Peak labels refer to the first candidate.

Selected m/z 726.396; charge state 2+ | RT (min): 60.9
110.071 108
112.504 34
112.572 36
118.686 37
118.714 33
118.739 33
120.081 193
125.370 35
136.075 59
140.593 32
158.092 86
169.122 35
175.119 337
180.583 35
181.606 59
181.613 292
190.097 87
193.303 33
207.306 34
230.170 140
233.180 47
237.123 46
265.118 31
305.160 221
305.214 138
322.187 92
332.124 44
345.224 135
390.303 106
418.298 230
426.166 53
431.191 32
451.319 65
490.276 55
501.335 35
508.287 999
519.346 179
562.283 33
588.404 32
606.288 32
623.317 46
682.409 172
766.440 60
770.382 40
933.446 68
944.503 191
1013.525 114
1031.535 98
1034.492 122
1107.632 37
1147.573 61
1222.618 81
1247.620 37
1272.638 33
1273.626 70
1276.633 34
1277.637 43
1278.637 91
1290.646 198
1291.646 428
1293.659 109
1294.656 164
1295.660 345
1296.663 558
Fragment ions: y4 508.287 | y1 175.119 | b1 418.298 | y2-17 305.160 | imm F 120.081 | b5 944.503 | b2 519.346 | b3 682.409 | intact tag 305.214 | y8 1034.492 | b6-18 1013.525 | a1 390.303 | b6 1031.535 | y2 322.187 | y1-17 158.092 | y7 933.446 | imm Y 136.075 | y4-18 490.276 | internal YFD 426.166 | y5 623.317 | internal TY-28 237.123 | y6 770.382 | b2-18 501.335 | y5-17 606.288 | internal TY 265.118
What it could be:
#1 (+304.21)-LTYFDSVFR - 0.99
Elemental formula: C63[13C]7H103N13[15N]2O18; Theoretical neutral mass: 1450.7781 Da; Intensity explained: 50%; Bonds covered: 8 of 8; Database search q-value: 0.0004; Species: Homo sapiens; Measured neutral mass: 1450.777 Da; Order taken from the database: none

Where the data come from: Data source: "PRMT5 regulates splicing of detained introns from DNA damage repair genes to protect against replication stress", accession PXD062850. The specimen is from Homo sapiens. Conditions of this sample: material: Merkel cell carcinoma cells. Digestion of the proteins employed trypsin. For these measurements the instrument was Orbitrap Eclipse and fragmentation was done by HCD.